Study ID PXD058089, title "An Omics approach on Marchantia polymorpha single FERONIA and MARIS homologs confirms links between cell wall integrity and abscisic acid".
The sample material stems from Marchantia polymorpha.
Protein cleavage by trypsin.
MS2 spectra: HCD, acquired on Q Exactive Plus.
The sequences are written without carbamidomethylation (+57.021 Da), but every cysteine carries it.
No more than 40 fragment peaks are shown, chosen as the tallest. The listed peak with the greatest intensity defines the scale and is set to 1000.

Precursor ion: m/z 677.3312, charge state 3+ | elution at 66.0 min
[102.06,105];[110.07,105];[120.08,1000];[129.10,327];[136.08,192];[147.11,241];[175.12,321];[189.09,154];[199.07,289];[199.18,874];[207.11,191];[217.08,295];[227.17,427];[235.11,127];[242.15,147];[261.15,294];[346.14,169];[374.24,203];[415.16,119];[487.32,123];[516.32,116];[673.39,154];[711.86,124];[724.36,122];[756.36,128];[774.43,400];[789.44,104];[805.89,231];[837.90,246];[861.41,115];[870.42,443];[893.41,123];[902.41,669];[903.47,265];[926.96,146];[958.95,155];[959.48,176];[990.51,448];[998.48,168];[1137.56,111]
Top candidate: no reliable match